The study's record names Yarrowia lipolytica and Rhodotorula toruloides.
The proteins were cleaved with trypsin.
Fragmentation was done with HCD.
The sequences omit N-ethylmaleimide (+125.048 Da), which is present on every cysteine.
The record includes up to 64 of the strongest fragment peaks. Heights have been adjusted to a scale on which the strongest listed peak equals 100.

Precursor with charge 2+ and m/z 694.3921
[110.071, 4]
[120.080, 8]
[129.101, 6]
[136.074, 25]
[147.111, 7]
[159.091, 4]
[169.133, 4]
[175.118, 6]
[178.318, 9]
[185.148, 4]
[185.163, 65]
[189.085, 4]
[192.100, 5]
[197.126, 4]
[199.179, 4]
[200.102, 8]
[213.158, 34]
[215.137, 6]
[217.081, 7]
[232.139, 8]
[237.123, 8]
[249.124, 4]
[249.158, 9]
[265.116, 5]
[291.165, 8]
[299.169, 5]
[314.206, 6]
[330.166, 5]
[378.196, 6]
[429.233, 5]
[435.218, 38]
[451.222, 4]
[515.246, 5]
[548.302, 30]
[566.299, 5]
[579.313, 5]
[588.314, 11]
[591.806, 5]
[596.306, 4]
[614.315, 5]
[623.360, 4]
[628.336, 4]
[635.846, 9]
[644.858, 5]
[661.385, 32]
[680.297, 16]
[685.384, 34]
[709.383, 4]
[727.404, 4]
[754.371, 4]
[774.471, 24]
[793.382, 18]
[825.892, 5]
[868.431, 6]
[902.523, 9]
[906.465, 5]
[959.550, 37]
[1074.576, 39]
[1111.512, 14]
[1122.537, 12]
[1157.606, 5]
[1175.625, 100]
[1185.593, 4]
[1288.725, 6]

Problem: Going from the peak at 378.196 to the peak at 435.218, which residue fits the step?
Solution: Here the gap is 57.022, a match for glycine (G) with its residue mass of 57.021.

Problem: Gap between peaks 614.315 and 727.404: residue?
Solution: gap=113.089; residue=leucine or isoleucine (L/I); residue mass=113.084

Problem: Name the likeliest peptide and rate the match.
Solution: VLTDGQLLLGSSGK
P(correct): 0.99

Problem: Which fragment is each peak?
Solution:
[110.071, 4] [?]
[120.080, 8] [?]
[129.101, 6] [y_1-18]
[136.074, 25] [?]
[147.111, 7] [y_1]
[159.091, 4] [?]
[169.133, 4] [?]
[175.118, 6] [?]
[178.318, 9] [?]
[185.148, 4] [?]
[185.163, 65] [a_2]
[189.085, 4] [internal-TD-28]
[192.100, 5] [?]
[197.126, 4] [internal-LT-18]
[199.179, 4] [?]
[200.102, 8] [?]
[213.158, 34] [b_2]
[215.137, 6] [internal-LT]
[217.081, 7] [internal-TD]
[232.139, 8] [?]
[237.123, 8] [?]
[249.124, 4] [?]
[249.158, 9] [?]
[265.116, 5] [?]
[291.165, 8] [y_3]
[299.169, 5] [internal-GQL]
[314.206, 6] [b_3]
[330.166, 5] [internal-LTD]
[378.196, 6] [y_4]
[429.233, 5] [b_4]
[435.218, 38] [y_5]
[451.222, 4] [?]
[515.246, 5] [?]
[548.302, 30] [y_6]
[566.299, 5] [?]
[579.313, 5] [y_12-18(2+)]
[588.314, 11] [y_12(2+)]
[591.806, 5] [?]
[596.306, 4] [b_6-18]
[614.315, 5] [b_6]
[623.360, 4] [?]
[628.336, 4] [?]
[635.846, 9] [y_13-18(2+)]
[644.858, 5] [y_13(2+)]
[661.385, 32] [y_7]
[680.297, 16] [?]
[685.384, 34] [prec-18(2+)]
[709.383, 4] [b_7-18]
[727.404, 4] [b_7]
[754.371, 4] [?]
[774.471, 24] [y_8]
[793.382, 18] [?]
[825.892, 5] [?]
[868.431, 6] [?]
[902.523, 9] [y_9]
[906.465, 5] [?]
[959.550, 37] [y_10]
[1074.576, 39] [y_11]
[1111.512, 14] [?]
[1122.537, 12] [?]
[1157.606, 5] [y_12-18]
[1175.625, 100] [y_12]
[1185.593, 4] [?]
[1288.725, 6] [y_13]

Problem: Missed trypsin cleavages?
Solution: There are none.